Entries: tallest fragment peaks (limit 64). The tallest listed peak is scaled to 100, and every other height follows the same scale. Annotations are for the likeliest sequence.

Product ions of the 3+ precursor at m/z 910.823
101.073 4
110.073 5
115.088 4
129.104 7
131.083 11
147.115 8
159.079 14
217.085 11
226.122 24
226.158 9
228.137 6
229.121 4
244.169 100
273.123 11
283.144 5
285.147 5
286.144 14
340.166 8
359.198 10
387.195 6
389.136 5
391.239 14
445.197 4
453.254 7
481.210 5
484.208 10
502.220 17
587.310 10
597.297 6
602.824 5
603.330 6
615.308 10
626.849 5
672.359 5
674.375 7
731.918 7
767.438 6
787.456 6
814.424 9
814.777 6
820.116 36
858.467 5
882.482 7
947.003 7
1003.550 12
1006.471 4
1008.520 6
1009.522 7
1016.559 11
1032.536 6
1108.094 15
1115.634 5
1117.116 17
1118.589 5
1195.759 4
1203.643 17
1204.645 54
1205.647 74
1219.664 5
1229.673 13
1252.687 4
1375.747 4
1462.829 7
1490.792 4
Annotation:
- 101.073: Q immonium
- 110.073: H immonium
- 129.104: y1-H2O
- 131.083: a2
- 147.115: y1
- 159.079: b2
- 226.158: y2-H2O
- 228.137: internal GGI
- 244.169: y2
- 273.123: b3
- 283.144: internal ANP
- 340.166: internal NPQ
- 359.198: y3
- 453.254: internal PQGGI
- 481.210: b5-NH3
- 626.849: y11(2+)
- 731.918: y13(2+)
- 767.438: y14(2+)
- 820.116: y23(3+)
- 882.482: y16(2+)
- 947.003: y17(2+)
- 1003.550: y18(2+)
- 1016.559: y9
- 1115.634: y10
- 1117.116: y21(2+)
- 1229.673: y23(2+)
- 1252.687: y11
- 1462.829: y13
Leading candidate: SANPQGGILETEAPIHVSNVMLIDPK (99%)
Calculated mass: 2729.4058 Da
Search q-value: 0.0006
Source protein: Large ribosomal subunit protein uL24 (rplX, A0A2R7ZTV3)
Residues: 49-74
Protein's organism: Carnobacterium divergens
Precursor neutral mass: 2729.447 Da
Cleavage: one end was not made by the enzyme
Order not shown by the fragments: S1-A2, P4-Q5, G6-I8, T11-E12, P14-I15, S18-I23

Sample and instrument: The sample: material: bacterial cells; medium: meat simulation medium; time: exponential growth phase. Digestion of the proteins employed trypsin. Precursors were fragmented using HCD; instrument: Q Exactive HF-X.